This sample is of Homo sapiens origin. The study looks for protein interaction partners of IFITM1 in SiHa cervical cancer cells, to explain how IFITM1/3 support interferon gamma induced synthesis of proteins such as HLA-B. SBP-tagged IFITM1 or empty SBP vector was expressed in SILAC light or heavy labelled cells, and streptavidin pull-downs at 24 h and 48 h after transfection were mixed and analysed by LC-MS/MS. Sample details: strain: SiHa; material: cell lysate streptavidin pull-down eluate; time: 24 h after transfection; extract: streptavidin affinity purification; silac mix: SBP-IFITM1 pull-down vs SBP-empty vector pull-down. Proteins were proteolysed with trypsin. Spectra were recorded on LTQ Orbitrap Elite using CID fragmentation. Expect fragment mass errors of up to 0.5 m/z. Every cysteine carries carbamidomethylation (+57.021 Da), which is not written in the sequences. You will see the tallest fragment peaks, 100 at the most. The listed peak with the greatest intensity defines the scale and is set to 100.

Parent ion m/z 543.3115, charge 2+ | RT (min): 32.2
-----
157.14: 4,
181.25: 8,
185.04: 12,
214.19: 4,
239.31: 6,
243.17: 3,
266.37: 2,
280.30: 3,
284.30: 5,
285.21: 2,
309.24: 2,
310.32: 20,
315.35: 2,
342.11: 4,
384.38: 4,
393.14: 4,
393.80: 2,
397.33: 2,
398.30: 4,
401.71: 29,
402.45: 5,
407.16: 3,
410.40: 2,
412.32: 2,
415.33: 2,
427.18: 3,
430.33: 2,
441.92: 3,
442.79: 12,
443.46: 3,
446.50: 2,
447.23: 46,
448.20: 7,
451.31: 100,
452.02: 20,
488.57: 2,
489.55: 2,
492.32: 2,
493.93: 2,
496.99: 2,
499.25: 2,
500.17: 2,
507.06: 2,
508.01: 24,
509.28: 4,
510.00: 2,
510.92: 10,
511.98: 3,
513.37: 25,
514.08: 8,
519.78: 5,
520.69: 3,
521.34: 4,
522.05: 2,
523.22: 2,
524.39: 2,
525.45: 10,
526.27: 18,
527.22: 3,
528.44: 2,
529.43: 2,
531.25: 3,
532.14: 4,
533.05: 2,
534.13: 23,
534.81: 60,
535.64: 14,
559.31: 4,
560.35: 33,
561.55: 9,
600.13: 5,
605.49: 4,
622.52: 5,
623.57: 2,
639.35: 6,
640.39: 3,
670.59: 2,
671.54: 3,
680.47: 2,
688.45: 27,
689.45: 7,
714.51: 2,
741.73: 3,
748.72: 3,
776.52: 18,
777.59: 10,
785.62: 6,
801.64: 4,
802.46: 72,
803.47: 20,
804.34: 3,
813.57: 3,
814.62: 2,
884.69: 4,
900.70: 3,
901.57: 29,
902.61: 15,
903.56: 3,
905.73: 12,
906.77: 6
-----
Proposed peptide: ALVNQLHER(+6.02) [99%]
Formula: C40[13C]6H78N16O14
Error: -0.0 ppm
Bonds covered: 8 of 8
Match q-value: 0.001
Protein: Methylcrotonoyl-CoA carboxylase beta chain, mitochondrial (MCCC2, Q9HCC0)
Taxon: Homo sapiens
Marked peaks: 157.14 a2; 181.25 y1; 185.04 b2; 284.30 b3; 310.32 y2; 398.30 b4; 401.71 y6^2; 447.23 y3; 448.20 y3 iso1; 451.31 y7^2; 508.01 y8^2; 509.28 b5-NH3; 526.27 b5; 527.22 b5 iso1; 560.35 y4; 639.35 b6; 640.39 b6 iso1; 688.45 y5; 689.45 y5 iso1; 776.52 b7; 777.59 b7 iso1; 802.46 y6; 803.47 y6 iso1; 901.57 y7; 902.61 y7 iso1